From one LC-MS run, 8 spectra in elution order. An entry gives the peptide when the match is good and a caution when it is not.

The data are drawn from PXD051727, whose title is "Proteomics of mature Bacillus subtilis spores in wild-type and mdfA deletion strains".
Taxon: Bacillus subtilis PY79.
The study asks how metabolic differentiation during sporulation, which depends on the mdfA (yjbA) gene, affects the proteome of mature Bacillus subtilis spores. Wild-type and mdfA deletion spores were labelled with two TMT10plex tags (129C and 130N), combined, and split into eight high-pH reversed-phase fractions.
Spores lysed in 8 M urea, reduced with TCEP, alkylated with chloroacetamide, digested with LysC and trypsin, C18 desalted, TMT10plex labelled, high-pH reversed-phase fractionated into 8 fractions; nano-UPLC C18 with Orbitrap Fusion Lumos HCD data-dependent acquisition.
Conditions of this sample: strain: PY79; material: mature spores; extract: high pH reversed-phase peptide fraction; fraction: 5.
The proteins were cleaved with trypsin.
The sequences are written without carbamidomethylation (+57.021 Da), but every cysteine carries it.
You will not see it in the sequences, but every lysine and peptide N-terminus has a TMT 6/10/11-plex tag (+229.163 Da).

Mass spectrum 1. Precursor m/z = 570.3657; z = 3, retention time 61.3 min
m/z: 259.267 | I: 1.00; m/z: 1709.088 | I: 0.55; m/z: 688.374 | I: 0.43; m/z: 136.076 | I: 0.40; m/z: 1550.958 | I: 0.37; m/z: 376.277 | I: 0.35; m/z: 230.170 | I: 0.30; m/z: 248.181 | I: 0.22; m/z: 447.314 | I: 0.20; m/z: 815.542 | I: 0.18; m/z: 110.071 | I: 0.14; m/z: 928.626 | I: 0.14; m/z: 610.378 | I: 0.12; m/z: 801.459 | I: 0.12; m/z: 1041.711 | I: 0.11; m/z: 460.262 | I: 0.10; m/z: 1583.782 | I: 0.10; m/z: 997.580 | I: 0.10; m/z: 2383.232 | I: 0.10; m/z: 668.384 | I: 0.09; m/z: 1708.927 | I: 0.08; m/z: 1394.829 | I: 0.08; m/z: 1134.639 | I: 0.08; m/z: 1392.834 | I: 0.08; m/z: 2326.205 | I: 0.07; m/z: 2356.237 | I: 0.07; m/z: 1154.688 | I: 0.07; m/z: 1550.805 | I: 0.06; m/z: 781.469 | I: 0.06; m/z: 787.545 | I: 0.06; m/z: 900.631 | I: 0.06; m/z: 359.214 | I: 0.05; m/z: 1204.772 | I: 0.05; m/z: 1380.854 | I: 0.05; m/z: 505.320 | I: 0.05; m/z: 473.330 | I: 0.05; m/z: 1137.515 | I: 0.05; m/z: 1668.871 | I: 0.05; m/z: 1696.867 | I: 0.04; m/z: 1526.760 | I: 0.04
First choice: VKELLYEK 99%
Peak annotations:
376.277: y1
505.320: y2
668.384: y3
781.469: y4
1380.854: y7
815.542: b3
928.626: b4
1041.711: b5
1204.772: b6
787.545: a3
900.631: a4
1709.088: parent
136.076: immonium Y
230.170: intact tag

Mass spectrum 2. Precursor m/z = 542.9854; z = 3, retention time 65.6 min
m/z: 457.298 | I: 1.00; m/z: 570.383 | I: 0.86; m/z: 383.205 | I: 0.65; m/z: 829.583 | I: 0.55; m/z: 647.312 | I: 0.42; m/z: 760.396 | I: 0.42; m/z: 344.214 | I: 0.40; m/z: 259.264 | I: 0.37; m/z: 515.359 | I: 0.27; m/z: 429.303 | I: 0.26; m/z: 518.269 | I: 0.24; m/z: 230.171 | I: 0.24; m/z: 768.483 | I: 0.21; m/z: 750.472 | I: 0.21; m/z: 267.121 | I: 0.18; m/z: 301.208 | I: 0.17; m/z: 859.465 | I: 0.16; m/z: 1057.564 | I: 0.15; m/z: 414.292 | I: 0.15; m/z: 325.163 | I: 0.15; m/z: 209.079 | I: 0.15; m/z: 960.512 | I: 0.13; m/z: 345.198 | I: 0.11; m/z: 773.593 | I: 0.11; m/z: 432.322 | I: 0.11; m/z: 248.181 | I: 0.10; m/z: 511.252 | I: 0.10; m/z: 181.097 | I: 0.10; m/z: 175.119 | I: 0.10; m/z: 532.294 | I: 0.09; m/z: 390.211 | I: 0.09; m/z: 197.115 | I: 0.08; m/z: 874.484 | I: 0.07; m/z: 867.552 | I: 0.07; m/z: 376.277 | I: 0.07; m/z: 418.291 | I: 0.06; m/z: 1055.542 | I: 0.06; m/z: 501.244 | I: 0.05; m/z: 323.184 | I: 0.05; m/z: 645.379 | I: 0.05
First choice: NLIPTVIEQTNR 99%
Peak annotations:
175.119: y1
390.211: y3
518.269: y4
647.312: y5
760.396: y6
859.465: y7
960.512: y8
1057.564: y9
344.214: b1
457.298: b2
570.383: b3
768.483: b5
867.552: b6
501.244: y4-NH3
750.472: b5-H2O
429.303: a2
230.171: intact tag

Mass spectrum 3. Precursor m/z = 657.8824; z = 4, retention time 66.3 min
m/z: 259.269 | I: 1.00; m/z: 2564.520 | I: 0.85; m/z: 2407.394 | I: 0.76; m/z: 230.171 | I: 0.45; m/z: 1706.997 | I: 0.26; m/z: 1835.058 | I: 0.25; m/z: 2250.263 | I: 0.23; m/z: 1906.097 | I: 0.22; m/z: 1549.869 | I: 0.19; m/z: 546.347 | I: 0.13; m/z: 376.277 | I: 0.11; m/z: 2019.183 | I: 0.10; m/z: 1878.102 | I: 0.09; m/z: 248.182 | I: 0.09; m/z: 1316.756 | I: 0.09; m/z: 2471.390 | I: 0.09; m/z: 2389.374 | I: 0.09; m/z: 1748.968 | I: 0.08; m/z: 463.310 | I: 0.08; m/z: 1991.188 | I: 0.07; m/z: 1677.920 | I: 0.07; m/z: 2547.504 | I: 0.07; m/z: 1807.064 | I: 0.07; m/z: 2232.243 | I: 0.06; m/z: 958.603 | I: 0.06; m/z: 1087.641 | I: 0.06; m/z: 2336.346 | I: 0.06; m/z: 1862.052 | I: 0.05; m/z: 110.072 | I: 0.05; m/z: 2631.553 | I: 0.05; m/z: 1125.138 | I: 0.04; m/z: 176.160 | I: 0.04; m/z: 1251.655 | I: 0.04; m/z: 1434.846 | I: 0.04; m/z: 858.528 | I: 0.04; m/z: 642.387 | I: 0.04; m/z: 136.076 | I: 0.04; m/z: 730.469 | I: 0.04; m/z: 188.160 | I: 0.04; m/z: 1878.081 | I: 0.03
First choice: EKLEEFKDQALM[+15.9949]SK 99%
Peak annotations:
376.277: y1
463.310: y2
958.603: b4
1087.641: b5
1706.997: b8
1835.058: b9
1906.097: b10
2019.183: b11
546.347: y3-CH4SO
730.469: y5-CH4SO
858.528: y6-CH4SO
1807.064: a9
1878.102: a10
1991.188: a11
230.171: intact tag

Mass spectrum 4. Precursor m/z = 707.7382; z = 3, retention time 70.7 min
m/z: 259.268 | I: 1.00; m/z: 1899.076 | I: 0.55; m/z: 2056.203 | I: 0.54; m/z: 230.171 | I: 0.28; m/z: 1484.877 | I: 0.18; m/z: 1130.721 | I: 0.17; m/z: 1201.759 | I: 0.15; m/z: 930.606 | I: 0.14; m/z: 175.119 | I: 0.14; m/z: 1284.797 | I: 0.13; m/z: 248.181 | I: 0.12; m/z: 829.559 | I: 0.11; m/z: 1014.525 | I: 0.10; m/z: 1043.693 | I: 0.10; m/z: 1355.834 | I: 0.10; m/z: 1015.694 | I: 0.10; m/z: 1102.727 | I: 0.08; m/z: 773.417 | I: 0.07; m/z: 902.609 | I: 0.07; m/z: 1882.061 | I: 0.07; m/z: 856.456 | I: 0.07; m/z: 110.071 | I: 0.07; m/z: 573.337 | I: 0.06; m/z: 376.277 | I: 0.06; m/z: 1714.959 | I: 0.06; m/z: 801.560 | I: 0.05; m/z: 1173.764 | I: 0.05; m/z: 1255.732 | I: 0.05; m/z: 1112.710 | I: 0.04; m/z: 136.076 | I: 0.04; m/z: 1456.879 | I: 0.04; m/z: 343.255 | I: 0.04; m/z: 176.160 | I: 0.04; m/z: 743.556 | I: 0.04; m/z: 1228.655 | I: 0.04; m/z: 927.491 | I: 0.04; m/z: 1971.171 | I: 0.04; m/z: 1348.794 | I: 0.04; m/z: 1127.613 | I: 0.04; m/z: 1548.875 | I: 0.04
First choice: LKETLSAM[+15.9949]AEILGDR 99%
Peak annotations:
175.119: y1
573.337: y5
773.417: y7
343.255: b1
829.559: b3
930.606: b4
1043.693: b5
1130.721: b6
1201.759: b7
1348.794: b8
1548.875: b10
856.456: y8-CH4SO
927.491: y9-CH4SO
1014.525: y10-CH4SO
1127.613: y11-CH4SO
1228.655: y12-CH4SO
1714.959: y14-CH4SO
1112.710: b6-H2O
1284.797: b8-CH4SO
1355.834: b9-CH4SO
1484.877: b10-CH4SO
801.560: a3
902.609: a4
1015.694: a5
1102.727: a6
1173.764: a7
230.171: intact tag

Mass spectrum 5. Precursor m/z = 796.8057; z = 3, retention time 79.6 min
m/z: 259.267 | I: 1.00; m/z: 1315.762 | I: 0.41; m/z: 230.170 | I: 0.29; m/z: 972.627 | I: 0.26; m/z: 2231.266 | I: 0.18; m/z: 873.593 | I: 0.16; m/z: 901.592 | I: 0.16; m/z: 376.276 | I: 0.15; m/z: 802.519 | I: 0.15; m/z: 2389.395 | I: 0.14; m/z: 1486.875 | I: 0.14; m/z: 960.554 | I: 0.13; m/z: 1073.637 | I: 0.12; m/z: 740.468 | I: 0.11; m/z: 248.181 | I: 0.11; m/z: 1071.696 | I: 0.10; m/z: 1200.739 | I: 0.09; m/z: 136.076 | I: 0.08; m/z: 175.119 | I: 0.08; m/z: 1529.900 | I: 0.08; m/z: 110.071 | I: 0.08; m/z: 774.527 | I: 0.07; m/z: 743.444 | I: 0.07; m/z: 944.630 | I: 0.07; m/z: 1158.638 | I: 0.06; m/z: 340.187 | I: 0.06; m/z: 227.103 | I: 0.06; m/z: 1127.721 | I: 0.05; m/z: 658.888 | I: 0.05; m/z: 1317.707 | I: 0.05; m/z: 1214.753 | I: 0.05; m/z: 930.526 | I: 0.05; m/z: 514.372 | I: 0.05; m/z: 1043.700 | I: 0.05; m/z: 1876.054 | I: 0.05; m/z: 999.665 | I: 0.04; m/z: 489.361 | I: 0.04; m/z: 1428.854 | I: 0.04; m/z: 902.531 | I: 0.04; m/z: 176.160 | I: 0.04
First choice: GKGTVAVEDIGYPELILR 99%
Peak annotations:
175.119: y1
514.372: y4
740.468: y6
960.554: y8
1073.637: y9
1317.707: y11
802.519: b4
901.592: b5
972.627: b6
1071.696: b7
1200.739: b8
1315.762: b9
1428.854: b10
743.444: b11^2+
774.527: a4
873.593: a5
944.630: a6
1043.700: a7
340.187: PEL internal
136.076: immonium Y
230.170: intact tag

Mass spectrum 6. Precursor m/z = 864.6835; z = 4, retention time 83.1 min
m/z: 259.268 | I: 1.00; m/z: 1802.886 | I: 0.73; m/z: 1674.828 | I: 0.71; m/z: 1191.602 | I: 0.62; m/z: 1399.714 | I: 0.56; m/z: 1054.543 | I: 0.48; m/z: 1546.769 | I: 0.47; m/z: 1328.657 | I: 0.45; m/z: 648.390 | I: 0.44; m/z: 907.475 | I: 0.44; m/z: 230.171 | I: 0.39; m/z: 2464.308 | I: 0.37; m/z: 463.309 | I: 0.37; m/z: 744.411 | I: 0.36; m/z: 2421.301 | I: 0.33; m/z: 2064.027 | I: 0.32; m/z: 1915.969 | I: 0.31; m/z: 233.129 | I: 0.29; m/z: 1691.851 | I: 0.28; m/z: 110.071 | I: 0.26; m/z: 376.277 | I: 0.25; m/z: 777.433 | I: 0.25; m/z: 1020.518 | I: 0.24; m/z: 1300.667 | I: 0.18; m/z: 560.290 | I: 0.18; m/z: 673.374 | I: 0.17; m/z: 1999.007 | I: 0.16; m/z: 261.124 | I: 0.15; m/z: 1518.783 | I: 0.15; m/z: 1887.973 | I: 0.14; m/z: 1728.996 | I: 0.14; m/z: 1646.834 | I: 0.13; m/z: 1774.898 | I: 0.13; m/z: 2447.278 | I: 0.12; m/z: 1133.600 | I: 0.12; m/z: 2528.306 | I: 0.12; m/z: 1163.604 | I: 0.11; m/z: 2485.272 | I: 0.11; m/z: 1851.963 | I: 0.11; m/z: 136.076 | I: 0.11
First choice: NSELAYFHHAFQQIM[+15.9949]PYLNEEGQSK 99%
Peak annotations:
376.277: y1
463.309: y2
648.390: y4
777.433: y5
1020.518: y7
1133.600: y8
560.290: b3
673.374: b4
744.411: b5
907.475: b6
1054.543: b7
1191.602: b8
1328.657: b9
1546.769: b11
1674.828: b12
1802.886: b13
1915.969: b14
1999.007: b15-CH4SO
1163.604: a8
1300.667: a9
1646.834: a12
1774.898: a13
1887.973: a14
233.129: PY-CO internal
261.124: PY internal
110.071: immonium H
136.076: immonium Y
230.171: intact tag

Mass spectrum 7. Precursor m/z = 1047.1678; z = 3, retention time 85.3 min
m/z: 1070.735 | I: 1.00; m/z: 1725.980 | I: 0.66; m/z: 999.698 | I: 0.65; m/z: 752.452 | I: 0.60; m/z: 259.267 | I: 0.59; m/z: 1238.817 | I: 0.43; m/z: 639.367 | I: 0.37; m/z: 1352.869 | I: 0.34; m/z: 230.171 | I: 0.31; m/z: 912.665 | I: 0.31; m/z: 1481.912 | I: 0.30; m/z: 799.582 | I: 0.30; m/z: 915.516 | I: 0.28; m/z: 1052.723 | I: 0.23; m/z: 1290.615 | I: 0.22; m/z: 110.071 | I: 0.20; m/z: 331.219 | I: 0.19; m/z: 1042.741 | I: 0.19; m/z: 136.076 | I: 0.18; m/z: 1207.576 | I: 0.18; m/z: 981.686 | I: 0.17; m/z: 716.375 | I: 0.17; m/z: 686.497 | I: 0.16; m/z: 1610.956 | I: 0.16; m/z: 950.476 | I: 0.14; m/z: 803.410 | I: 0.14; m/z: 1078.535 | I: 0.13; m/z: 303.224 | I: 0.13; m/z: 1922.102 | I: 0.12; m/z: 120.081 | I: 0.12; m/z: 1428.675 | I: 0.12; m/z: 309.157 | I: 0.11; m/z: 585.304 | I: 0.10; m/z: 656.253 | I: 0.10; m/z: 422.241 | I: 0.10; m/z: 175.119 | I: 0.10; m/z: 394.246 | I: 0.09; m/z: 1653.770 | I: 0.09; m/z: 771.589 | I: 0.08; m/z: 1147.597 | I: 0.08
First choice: TPPNLYMTFQPEHM[+15.9949]EQFSPMEALR 80%; or TPPNLYM[+15.9949]TFQPEHMEQFSPMEALR 10%
Peak annotations, assuming the first:
175.119: y1
716.375: y6
803.410: y7
950.476: y8
1078.535: y9
1207.576: y10
331.219: b1
639.367: b4
752.452: b5
915.516: b6
1147.597: b8
1290.615: y11-CH4SO
1653.770: y14-CH4SO
303.224: a1
309.157: PPN internal
422.241: PPNL internal
585.304: PPNLY internal
110.071: immonium H
120.081: immonium F
136.076: immonium Y
230.171: intact tag

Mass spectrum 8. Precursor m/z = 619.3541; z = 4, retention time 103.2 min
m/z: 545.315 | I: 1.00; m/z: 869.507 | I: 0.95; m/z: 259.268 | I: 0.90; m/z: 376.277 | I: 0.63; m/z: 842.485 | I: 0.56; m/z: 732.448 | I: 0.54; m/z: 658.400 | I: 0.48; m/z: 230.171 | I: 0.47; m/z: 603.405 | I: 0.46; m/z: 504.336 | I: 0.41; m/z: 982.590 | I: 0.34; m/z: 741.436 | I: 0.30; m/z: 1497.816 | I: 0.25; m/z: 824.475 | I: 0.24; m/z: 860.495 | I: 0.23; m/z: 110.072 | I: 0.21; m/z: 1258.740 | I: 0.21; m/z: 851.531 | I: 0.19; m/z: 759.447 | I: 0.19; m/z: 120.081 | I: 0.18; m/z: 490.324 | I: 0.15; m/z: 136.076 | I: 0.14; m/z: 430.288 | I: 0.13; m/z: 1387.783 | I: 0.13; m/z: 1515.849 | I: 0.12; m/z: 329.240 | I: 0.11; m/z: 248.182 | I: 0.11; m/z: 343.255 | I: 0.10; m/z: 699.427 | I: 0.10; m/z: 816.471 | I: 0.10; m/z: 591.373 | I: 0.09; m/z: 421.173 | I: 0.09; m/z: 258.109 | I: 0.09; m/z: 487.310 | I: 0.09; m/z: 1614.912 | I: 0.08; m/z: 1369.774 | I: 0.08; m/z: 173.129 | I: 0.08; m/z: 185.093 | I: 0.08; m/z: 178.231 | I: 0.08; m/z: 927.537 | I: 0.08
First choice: VTDLTTVQEYLLHEVQK 99%
Peak annotations:
376.277: y1
504.336: y2
603.405: y3
732.448: y4
869.507: y5
982.590: y6
1258.740: y8
1387.783: y9
1515.849: y10
1614.912: y11
329.240: b1
430.288: b2
545.315: b3
658.400: b4
759.447: b5
860.495: b6
487.310: y2-NH3
1369.774: y9-H2O
741.436: b5-H2O
842.485: b6-H2O
258.109: QE internal
421.173: QEY internal
110.072: immonium H
136.076: immonium Y
230.171: intact tag